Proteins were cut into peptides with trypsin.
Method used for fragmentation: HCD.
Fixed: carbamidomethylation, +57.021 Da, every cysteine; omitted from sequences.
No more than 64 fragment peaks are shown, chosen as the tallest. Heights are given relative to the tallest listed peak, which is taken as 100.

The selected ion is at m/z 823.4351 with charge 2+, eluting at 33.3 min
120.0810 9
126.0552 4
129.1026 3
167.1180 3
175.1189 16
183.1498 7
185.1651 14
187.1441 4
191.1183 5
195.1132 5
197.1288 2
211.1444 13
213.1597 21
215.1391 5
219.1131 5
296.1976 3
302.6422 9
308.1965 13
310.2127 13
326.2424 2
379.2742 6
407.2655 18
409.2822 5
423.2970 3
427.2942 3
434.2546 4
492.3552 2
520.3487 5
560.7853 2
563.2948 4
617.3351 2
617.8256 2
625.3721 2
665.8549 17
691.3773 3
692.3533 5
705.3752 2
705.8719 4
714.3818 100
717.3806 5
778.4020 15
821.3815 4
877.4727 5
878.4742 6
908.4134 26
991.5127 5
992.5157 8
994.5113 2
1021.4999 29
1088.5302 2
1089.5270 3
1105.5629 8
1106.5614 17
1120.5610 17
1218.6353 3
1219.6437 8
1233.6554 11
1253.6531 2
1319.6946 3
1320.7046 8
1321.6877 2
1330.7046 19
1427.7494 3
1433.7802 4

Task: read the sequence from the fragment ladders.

Precursor neutral mass is 1644.856 Da (m/z 823.4351, charge state 2+).

In the y series, reading runs from the C-terminus and begins at water plus a proton (19.018):
y1 175.1189: +156.1011 = R
y3 434.2546: +259.1357 = possibly K + M (order not shown)
y4 563.2948: +129.0402 = E
y6 821.3815: +258.0867 = possibly E + E
y7 908.4134: +87.0319 = S
y8 1021.4999: +113.0865 = L/I
y9 1120.5610: +99.0611 = V
y10 1233.6554: +113.0944 = L/I
y11 1330.7046: +97.0492 = P
y12 1427.7494: +97.0448 = P
From the final y ion to the whole peptide (MH+): 218.11 = possibly A + F (order not shown)

Starting from a proton (1.007), the b series reads from the N-terminus:
b2 219.1131: +218.1058 = possibly A + F (order not shown)
b 625.3721: +406.2590 = residues left unassigned

What the steps support is [gap 218.1058]PPLVLS[gap 258.0867]E[gap 259.1357]R; they leave the rest open. L = Leu or Ile.

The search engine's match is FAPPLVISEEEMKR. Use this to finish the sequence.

218.1058 = FA (calculated 218.106)
258.0867 = EE (calculated 258.085)
259.1357 = MK (calculated 259.135)
Whole peptide: calculated 1644.855 Da, measured 1644.856.

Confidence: 99%
Peak assignments: 175.1189 y1 | 434.2546 y3 | 563.2948 y4 | 821.3815 y6 | 908.4134 y7 | 1021.4999 y8 | 1120.5610 y9 | 560.7853 y9++ | 1233.6554 y10 | 617.3351 y10++ | 1330.7046 y11 | 665.8549 y11++ | 1427.7494 y12 | 714.3818 y12++ | 219.1131 b2 | 625.3721 b6 | 705.3752 y12-H2O++ | 705.8719 y12-NH3++ | 191.1183 a2 | 167.1180 internal-PP-CO | 183.1498 internal-PL-CO | 195.1132 internal-PP | 211.1444 internal-PL | 308.1965 internal-PPL | 310.2127 internal-PLV | 407.2655 internal-PPLV | 423.2970 internal-PLVI | 520.3487 internal-PPLVI | 120.0810 imm. F
Probable co-eluting peptide: VLLTLNNVSSNTTIR/2 at m/z 822.97, with 213.1597 b2 | 326.2424 b3 | 427.2942 b4 | 691.3773 y6 | 778.4020 y7 | 877.4727 y8 | 991.5127 y9 | 1105.5629 y10 | 1319.6946 y12